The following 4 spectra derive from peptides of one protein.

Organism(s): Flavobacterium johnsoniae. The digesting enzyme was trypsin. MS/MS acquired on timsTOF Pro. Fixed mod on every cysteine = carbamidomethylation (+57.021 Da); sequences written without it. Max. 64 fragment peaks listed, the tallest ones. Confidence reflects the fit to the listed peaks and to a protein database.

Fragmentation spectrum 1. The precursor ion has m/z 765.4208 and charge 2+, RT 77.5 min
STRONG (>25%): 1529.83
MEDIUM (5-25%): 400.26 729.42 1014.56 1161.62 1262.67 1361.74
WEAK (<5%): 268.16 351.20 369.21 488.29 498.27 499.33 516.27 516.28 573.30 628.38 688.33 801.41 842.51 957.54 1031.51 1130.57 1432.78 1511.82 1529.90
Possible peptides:
- PAVTFGDITEVPKR - confident
Interpreted peaks: 268.16 b3, 351.20 b4-H2O, 369.21 b4, 400.26 y3, 488.29 a5, 498.27 b5-H2O, 499.33 y4, 516.28 b5, 573.30 b6, 628.38 y5, 688.33 b7, 729.42 y6, 801.41 b8, 842.51 y7, 957.54 y8, 1014.56 y9, 1031.51 b10, 1130.57 b11, 1161.62 y10, 1262.67 y11, 1361.74 y12, 1432.78 y13, 1529.83 precursor

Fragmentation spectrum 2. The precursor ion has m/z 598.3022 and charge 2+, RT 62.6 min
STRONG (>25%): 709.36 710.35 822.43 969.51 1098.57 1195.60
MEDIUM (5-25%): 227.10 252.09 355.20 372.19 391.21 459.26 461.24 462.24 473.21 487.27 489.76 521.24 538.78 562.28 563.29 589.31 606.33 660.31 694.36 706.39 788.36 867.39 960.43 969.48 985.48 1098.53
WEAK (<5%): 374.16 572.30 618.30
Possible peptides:
- PEFLFTNAEK - confident
Interpreted peaks: 227.10 b2, 461.24 y4, 562.28 y5, 589.31 precursor-H2O^2, 709.36 y6, 822.43 y7, 969.51 y8, 1098.57 y9, 1195.60 precursor

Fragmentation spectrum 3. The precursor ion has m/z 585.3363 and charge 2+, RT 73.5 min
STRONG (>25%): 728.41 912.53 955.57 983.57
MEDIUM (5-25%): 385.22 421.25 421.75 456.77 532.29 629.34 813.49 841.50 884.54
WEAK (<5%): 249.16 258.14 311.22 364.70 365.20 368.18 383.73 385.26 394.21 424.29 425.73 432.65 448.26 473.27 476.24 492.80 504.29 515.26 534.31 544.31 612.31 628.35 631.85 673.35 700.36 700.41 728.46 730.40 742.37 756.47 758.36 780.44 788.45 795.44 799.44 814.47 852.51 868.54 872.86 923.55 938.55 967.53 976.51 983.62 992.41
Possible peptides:
- RLDFPVLAAPA - confident
Interpreted peaks: 258.14 y3, 364.70 b6^2, 385.22 b3, 421.25 b7^2, 448.26 b8-NH3^2, 456.77 b8^2, 504.29 a4, 515.26 b4-NH3, 532.29 b4, 612.31 b5-NH3, 629.34 b5, 700.41 a6, 728.41 b6, 813.49 a7, 841.50 b7, 884.54 a8, 912.53 b8, 955.57 a9, 983.57 b9

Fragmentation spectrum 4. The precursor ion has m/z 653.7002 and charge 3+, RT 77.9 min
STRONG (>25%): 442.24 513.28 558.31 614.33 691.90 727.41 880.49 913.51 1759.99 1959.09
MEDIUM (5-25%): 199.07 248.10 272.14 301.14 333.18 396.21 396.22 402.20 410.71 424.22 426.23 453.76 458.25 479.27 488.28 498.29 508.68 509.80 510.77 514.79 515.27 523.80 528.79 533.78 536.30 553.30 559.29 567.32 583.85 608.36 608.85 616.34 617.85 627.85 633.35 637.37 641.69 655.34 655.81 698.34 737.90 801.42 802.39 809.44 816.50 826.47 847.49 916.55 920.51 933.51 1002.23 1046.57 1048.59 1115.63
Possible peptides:
- AQTIYKDLLSVLTAASHK - confident
Interpreted peaks: 396.22 b4-H2O, 402.20 b7-NH3^2, 410.71 b7^2, 442.24 y4, 458.25 b8-H2O^2, 513.28 y5, 514.79 b9-H2O^2, 515.27 b9-NH3^2, 523.80 b9^2, 558.31 b10-H2O^2, 559.29 b5-H2O, 567.32 b10^2, 614.33 y6, 627.85 y12^2, 691.90 y13^2, 727.41 y7, 809.44 y8-NH3, 826.47 y8, 880.49 y16^2, 913.51 y9, 933.51 b8, 1046.57 b9, 1759.99 y16, 1959.09 precursor

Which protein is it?
RagB/SusD domain protein (Fjoh_0404, A5FMX2).

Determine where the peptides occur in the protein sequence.
PEFLFTNAEK (37-46), AQTIYKDLLSVLTAASHK (171-188), RLDFPVLAAPA (430-440), PAVTFGDITEVPKR (439-452).

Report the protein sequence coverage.
51 of the 488 residues, or 10%.